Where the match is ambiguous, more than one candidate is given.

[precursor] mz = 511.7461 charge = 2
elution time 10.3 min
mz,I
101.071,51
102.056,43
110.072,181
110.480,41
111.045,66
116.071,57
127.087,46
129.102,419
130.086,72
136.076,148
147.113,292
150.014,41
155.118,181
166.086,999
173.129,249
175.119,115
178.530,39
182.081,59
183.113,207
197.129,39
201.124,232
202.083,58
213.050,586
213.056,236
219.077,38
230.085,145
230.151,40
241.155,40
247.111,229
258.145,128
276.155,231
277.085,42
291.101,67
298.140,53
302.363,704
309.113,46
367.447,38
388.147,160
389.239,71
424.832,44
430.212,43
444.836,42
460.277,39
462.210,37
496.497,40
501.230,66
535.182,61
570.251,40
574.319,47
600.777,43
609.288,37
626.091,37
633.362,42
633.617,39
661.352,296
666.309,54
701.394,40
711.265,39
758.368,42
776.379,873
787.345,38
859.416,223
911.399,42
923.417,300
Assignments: y1 (147.113) | y2 (276.155) | y3 (389.239) | y4 (460.277) | y5 (574.319) | y6 (661.352) | y7 (776.379) | y8 (923.417) | y8++ (462.210) | b2 (247.111) | y1-H2O (129.102) | y1-NH3 (130.086) | y2-H2O (258.145) | y7-H2O (758.368) | y8-CH4SO (859.416) | y8-CH4SO++ (430.212) | b2-CH4SO (183.113) | b3-CH4SO (298.140) | b6-CH4SO (570.251) | DSNA internal (388.147) | imm(E) (102.056)
Peptide candidates:
- VM[+15.9949]DSNALEK | very high
Modifications: oxidation on M2; Calculated mass: 1021.4750 Da; Precursor mass error: +2.6 ppm; Explained intensity: 42%; Cleavages seen: 8 of 8; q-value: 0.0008; Protein: Large ribosomal subunit assembly factor BipA (typA, A0A130GGP1); Species: Legionella pneumophila; Precursor neutral mass: 1021.478 Da; Stretches of unproven order: none

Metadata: The biological source of the sample is Legionella pneumophila. Cleavage enzyme: trypsin. Instrument: Q Exactive; fragmentation: HCD.